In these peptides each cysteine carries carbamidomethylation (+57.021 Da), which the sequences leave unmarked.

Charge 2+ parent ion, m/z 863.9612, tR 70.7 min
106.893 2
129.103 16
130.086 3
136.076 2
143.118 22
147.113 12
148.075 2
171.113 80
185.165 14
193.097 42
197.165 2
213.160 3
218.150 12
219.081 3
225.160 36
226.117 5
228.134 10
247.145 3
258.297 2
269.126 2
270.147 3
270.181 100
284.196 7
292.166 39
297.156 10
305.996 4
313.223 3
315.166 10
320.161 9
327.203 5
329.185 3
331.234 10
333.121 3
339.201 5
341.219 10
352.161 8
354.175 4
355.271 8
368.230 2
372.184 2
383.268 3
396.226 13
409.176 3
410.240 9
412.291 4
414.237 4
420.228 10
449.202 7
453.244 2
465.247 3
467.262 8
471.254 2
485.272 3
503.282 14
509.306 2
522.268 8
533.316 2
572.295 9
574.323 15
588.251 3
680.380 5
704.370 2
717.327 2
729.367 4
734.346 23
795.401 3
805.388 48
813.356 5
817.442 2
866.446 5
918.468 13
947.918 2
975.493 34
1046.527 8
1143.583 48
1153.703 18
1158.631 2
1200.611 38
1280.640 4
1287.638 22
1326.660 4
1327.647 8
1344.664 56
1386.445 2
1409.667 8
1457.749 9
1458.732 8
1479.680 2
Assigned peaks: [(129.103, "y1-H2O"), (130.086, "y1-NH3"), (143.118, "a2"), (147.113, "y1"), (171.113, "b2"), (185.165, "internal VI-CO"), (213.160, "internal VI"), (218.150, "y2"), (226.117, "internal GPA"), (270.181, "b3"), (284.196, "internal AVI"), (313.223, "y3-H2O"), (315.166, "internal IGSG"), (331.234, "y3"), (339.201, "internal PAGL"), (341.219, "internal AVIG"), (355.271, "a4"), (383.268, "b4"), (410.240, "internal PAGLA"), (485.272, "y5-H2O"), (503.282, "y5"), (509.306, "b6-H2O"), (572.295, "y12++"), (574.323, "y6"), (717.327, "y7-NH3"), (729.367, "y16++"), (734.346, "y7"), (805.388, "y8"), (918.468, "y9"), (975.493, "y10"), (1046.527, "y11"), (1143.583, "y12"), (1200.611, "y13"), (1287.638, "y14"), (1326.660, "y15-H2O"), (1327.647, "y15-NH3"), (1344.664, "y15"), (1457.749, "y16")]
Assignment: VAVIGSGPAGLACAGDLAK (prob. 99%)
Chemical formula: C74H127N21O24S; Error: -0.3 ppm; Cleavages seen: 16 of 18; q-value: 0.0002; Source protein: Glutamate synthase (aspB1, Q18C58); Residues: 142-160; Organism: Clostridioides difficile

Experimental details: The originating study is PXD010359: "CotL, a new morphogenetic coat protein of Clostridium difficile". Sample organism: Clostridioides difficile 630. The sample: strain: 630; material: spores; extract: total spore proteins, urea 8 M. The protein sample was treated with trypsin for digestion. Fragmentation by HCD; spectra measured on Q Exactive HF.